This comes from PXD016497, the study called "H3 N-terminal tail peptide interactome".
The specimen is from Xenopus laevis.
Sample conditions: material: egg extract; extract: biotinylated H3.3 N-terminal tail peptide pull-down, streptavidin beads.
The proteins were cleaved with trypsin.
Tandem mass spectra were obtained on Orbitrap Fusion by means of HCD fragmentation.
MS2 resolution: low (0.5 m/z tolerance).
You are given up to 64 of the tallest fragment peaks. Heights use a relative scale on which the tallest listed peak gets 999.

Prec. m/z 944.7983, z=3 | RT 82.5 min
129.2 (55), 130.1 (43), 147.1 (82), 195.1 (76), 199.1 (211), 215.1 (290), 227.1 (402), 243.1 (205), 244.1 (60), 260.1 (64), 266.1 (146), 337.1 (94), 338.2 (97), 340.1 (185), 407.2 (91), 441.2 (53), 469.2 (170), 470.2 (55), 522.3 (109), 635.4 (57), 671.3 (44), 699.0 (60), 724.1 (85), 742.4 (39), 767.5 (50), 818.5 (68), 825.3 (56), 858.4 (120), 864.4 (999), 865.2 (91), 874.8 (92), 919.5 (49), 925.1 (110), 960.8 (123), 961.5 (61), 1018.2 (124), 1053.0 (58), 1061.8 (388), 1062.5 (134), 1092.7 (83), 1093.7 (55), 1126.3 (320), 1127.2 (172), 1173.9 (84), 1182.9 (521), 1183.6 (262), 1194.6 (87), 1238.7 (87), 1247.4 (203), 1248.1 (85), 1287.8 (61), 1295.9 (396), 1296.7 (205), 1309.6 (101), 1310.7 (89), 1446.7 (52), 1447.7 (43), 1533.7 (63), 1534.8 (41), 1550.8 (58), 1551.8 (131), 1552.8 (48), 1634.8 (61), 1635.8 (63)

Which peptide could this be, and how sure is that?
#1 IEPELESDATITSHDSSTNGLIDFIK	0.99

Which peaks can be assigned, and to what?
147.1 (y1+), 260.1 (y2+), 407.2 (y3+), 522.3 (y4+), 635.4 (y5+), 919.5 (y8+), 1194.6 (y11+), 1309.6 (y12+), 1446.7 (y13+), 724.1 (y13++), 1533.7 (y14+), 767.5 (y14++), 1634.8 (y15+), 874.8 (y16++), 925.1 (y17++), 960.8 (y18++), 1018.2 (y19++), 1061.8 (y20++), 1126.3 (y21++), 1182.9 (y22++), 1247.4 (y23++), 1295.9 (y24++), 864.4 (y24+++), 243.1 (b2+), 340.1 (b3+), 469.2 (b4+), 129.2 (y1-H2O+), 215.1 (a2+), 441.2 (a4+), 470.2 (b4+ isotope), 1310.7 (y12+ isotope), 1447.7 (y13+ isotope), 1534.8 (y14+ isotope), 1635.8 (y15+ isotope)

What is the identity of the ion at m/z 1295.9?
mz=1295.9; ion=y24++; description=the last 24 residues (PELESDATITSHDSSTNGLIDFIK), charge 2+

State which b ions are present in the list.
b2, b3 and b4.

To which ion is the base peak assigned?
The peak at m/z 864.4 comes from y24+++, that is, the last 24 residues (PELESDATITSHDSSTNGLIDFIK), charge 3+.

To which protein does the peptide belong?
Glucose-6-phosphate isomerase (gpi.L, A0A1L8GL32), residues 524 to 549.